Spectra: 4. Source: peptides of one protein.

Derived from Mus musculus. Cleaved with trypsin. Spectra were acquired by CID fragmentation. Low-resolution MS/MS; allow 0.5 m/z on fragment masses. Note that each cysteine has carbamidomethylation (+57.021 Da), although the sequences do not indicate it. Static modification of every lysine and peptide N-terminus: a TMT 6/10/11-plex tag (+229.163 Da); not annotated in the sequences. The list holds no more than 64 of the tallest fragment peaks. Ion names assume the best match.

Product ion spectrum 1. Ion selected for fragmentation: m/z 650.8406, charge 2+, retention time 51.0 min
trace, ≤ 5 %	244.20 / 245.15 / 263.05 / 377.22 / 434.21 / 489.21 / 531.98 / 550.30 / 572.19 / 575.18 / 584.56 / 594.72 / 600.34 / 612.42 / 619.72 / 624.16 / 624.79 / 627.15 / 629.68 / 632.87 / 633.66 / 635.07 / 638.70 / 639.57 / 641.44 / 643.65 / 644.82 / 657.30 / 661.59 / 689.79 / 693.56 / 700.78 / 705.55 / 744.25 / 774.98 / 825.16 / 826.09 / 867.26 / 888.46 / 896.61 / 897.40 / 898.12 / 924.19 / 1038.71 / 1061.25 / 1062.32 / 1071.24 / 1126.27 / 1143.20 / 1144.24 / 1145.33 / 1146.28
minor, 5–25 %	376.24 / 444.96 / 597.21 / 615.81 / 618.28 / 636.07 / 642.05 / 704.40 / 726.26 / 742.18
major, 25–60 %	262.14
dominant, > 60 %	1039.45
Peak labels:
y_2 262.14
y_5 575.18
y_6 704.40
b_3 597.21
b_4 726.26
b_5 825.16
b_7 1039.45
y_2-NH3 245.15
y_6 M+1 705.55
b_5 M+1 826.09
Peptide call: GFYEVVDSR (very strong, 99%)

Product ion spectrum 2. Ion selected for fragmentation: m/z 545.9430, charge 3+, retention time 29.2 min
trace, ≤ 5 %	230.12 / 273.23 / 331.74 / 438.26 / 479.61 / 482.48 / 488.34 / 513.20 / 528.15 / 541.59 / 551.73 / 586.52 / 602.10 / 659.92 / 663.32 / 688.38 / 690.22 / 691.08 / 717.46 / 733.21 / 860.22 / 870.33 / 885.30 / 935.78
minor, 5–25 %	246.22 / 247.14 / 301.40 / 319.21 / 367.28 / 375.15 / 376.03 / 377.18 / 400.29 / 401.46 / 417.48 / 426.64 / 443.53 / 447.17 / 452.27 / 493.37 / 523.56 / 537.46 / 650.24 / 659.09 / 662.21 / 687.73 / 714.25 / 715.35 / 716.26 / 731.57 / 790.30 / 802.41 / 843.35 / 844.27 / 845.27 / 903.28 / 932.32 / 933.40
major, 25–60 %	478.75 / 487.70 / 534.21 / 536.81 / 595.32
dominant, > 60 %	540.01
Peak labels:
y_3 319.21
y_4 447.17
y_5 534.21
y_6 662.21
y_7 733.21
y_7 2+ 367.28
b_2 400.29
b_6 802.41
b_7 903.28
b_7 2+ 452.27
b_8 2+ 487.70
b_10 2+ 595.32
b_11 2+ 659.09
b_12 2+ 687.73
b_13 2+ 731.57
y_7-H2O 715.35
b_8-H2O 2+ 478.75
parent-H2O 3+ 540.01
y_6 M+1 663.32
Peptide call: GIGSEETAQSQGSR (very strong, 99%)

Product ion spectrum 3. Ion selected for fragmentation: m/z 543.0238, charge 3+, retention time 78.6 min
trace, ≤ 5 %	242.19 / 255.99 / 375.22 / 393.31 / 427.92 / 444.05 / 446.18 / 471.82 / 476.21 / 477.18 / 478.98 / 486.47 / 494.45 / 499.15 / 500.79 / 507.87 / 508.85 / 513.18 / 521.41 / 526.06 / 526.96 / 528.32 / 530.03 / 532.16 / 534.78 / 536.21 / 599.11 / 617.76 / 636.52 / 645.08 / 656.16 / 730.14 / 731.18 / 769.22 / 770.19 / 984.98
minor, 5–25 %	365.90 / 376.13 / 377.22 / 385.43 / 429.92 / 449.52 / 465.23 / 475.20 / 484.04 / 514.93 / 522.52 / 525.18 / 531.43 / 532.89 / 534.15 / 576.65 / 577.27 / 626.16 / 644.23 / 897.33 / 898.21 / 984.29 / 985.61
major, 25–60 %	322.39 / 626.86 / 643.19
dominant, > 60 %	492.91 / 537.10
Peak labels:
y_1 376.13
y_2 475.20
y_4 643.19
y_4 2+ 322.39
y_5 730.14
y_5 2+ 365.90
b_4 656.16
b_5 769.22
b_5 2+ 385.43
b_6 897.33
b_7 984.29
b_7 2+ 492.91
b_9 2+ 576.65
b_10 2+ 626.86
b_3-H2O 525.18
b_2 or y_6 2+ 429.92
parent-H2O 3+ 537.10
y_1 M+1 377.22
y_2 M+1 476.21
b_3-H2O M+1 526.06
y_4 M+1 644.23
y_5 M+1 731.18
b_6 M+1 898.21
Peptide call: VTLLLQSPAVK (very strong, 99%)

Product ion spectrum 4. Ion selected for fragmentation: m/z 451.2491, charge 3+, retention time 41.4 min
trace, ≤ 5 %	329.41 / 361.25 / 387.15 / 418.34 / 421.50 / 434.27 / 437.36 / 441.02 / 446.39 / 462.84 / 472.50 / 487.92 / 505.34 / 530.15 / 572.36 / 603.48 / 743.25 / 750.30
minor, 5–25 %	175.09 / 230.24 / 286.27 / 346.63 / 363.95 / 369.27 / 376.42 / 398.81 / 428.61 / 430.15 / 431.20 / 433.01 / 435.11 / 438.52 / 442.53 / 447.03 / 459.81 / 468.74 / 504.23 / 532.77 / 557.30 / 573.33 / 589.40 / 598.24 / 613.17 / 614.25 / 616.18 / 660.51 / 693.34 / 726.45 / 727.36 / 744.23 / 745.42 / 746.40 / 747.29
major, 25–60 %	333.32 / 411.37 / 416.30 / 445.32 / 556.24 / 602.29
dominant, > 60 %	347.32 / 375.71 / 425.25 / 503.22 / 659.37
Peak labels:
y_1 175.09
y_5 503.22
y_6 602.29
y_7 659.37
y_8 2+ 398.81
b_2 556.24
b_3 693.34
b_3 2+ 347.32
b_4 750.30
b_4 2+ 375.71
b_5 2+ 425.25
b_6 2+ 468.74
b_8 2+ 532.77
b_9 2+ 589.40
b_6-H2O 2+ 459.81
y_4 or b_5-H2O 2+ 416.30
parent-H2O 3+ 445.32
y_5 M+1 504.23
b_2 M+1 557.30
y_6 M+1 603.48
y_7 M+1 660.51
Peptide call: YYHGVSGALR (very strong, 99%)

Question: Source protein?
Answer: E3 ubiquitin-protein ligase HECW1 (Hecw1, Q8K4P8).